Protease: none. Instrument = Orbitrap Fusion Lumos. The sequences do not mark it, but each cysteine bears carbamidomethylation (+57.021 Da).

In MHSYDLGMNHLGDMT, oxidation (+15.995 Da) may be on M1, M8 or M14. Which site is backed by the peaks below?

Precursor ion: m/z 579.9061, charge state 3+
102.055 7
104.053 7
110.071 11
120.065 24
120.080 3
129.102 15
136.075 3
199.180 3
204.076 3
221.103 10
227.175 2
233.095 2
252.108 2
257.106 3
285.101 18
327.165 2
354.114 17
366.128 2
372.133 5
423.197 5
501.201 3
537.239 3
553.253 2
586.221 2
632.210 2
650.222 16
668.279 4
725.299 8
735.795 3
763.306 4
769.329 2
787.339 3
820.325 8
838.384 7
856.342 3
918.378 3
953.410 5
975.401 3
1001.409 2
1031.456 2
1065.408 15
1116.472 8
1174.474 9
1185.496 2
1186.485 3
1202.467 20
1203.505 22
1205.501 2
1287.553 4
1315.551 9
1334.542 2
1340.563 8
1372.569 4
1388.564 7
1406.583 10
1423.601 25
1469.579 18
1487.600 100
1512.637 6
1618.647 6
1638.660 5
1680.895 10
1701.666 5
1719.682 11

The site that agrees with b2 at 285.101, b5 at 650.222 and y11 at 1203.505 is M1 and not M8. M1 accounts for b2 at 285.101, y11 at 1203.505 and b13 at 1487.600, which M14 cannot do. Result: site M1, M(+15.99)HSYDLGMNHLGDMT.

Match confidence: firm, 99%
Peak labels:
y1-18: 102.06
imm. M: 104.05
imm. H: 110.07
y1: 120.07
imm. Y: 136.08
b2-64: 221.10
y2-18: 233.10
NH internal: 252.11
a2: 257.11
b2: 285.10
y3: 366.13
b3: 372.13
HLGD internal: 423.20
b5-64: 586.22
b5-18: 632.21
b5: 650.22
b13-17(2+): 735.80
b6: 763.31
y7-18: 769.33
y7: 787.34
b7: 820.33
y8: 918.38
y9: 975.40
b9-64: 1001.41
b9: 1065.41
a10: 1174.47
y11-18: 1185.50
y11-17: 1186.49
b10: 1202.47
y11: 1203.51
a11: 1287.55
b11: 1315.55
b12: 1372.57
b13-64: 1423.60
b13-18: 1469.58
b13: 1487.60
b14: 1618.65